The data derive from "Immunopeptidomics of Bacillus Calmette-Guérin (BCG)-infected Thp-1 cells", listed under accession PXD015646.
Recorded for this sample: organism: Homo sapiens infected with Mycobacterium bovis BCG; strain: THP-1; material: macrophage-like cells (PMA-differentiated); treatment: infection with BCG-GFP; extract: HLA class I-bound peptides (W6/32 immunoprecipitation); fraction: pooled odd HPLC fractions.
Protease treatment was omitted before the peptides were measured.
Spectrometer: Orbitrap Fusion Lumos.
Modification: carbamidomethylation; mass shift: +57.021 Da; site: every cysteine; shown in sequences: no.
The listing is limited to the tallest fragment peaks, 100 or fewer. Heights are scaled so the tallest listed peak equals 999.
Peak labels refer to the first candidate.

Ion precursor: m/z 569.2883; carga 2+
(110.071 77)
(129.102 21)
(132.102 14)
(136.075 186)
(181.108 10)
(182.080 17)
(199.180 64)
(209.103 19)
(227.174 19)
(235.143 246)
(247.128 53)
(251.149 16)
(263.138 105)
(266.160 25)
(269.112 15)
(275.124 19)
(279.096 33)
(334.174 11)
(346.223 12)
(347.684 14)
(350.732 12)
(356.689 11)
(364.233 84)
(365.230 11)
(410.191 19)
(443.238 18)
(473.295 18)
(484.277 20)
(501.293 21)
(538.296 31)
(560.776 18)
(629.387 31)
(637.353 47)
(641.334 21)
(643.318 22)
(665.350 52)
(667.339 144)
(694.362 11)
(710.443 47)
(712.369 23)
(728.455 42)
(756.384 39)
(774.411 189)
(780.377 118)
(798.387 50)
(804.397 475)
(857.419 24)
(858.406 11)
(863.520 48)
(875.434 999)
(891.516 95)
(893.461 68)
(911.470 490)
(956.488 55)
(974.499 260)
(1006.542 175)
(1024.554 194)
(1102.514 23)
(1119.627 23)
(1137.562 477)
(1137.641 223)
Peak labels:
ion	m/z
y1 +Y	182.080
y2 +S	269.112
y4 +RL	538.296
y5 +E	667.339
y6 +H	804.397
y7 +A	875.434
y8 +V	974.499
b2 +YV	263.138
b3 +A	334.174
b8	956.488
y7-H2O	857.419
y7-NH3	858.406
a2	235.143
p-NH3²⁺	560.776
p	1137.562
int AH-CO	181.108
int AH	209.103
imm(H)	110.071
imm(Y)	136.075
Putative peptide: YVAHERLSY (prob. 99%)
Modified residues: none
Elemental formula: C52H76N14O15
Monoisotopic mass: 1136.5615 Da
Error: +0.5 ppm
Matched intensity: 56%
Stretches of unproven order: R6-L7
Further peaks fit a co-eluting peptide: ILHHKVYDL, charge 2, m/z 569.33; its peaks: y1 132.102, b2 227.174, y2 247.128, b3 364.233, y3 410.191, b4 501.293, b5 629.387, y5 637.353, b6 728.455, y6 774.411, b7 891.516, y7 911.470, b8 1006.542, y8 1024.554